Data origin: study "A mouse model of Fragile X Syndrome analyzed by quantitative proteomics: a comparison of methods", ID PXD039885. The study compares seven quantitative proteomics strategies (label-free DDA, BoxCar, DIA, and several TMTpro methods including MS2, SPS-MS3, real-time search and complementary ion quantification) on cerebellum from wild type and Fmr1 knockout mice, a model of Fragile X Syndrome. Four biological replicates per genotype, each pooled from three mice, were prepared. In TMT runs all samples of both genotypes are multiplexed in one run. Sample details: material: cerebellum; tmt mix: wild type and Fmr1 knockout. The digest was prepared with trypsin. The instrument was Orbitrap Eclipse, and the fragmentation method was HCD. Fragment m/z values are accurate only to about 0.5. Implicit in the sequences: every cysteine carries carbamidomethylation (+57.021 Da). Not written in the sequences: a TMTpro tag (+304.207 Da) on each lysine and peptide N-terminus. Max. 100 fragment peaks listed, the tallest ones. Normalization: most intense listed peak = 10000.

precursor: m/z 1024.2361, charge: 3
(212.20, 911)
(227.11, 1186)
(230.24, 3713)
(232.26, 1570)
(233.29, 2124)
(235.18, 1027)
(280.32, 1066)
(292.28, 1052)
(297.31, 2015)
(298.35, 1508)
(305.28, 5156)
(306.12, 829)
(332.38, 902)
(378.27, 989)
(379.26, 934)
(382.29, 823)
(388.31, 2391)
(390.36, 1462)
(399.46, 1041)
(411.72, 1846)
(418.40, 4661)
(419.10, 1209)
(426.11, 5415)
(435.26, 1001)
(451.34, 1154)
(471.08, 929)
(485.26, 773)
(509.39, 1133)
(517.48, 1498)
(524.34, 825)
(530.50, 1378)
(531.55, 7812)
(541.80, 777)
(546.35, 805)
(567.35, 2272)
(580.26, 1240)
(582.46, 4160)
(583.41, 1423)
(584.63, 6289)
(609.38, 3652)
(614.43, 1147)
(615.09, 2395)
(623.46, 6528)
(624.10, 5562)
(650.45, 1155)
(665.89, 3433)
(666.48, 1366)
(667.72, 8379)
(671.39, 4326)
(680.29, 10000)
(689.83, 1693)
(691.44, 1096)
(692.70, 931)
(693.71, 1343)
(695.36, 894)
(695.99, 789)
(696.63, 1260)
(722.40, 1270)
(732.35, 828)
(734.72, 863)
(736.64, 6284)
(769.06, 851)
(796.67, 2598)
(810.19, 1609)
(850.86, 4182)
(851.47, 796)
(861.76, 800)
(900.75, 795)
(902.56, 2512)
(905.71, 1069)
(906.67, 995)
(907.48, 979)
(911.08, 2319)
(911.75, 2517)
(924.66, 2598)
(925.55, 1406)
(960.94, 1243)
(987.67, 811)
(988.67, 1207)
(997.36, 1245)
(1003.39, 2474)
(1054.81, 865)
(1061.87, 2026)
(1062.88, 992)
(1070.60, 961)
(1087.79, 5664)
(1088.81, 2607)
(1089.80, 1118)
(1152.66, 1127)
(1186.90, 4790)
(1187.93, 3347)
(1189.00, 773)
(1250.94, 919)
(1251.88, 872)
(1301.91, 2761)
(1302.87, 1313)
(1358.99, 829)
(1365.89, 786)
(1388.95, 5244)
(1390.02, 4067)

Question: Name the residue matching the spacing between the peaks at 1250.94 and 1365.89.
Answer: The gap amounts to 114.95; the matching residue is aspartate (D) at residue mass 115.03.

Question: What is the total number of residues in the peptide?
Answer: Peptide length = 21 residues.

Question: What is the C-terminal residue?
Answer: R = arginine.

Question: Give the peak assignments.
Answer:
- 399.46: y3-17
- 418.40: b1
- 426.11: b2^2
- 531.55: b4^2
- 580.26: b5^2
- 584.63: y5
- 623.46: b6^2
- 680.29: b7^2
- 736.64: b8^2
- 810.19: b9^2
- 850.86: b2
- 960.94: b12^2
- 988.67: y8
- 1061.87: b4
- 1250.94: y10
- 1251.88: y10+i
- 1358.99: b7
- 1365.89: y11

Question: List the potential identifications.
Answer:
1) LKPNPSLLFSDVYQEM(+15.99)PAQLR | 99%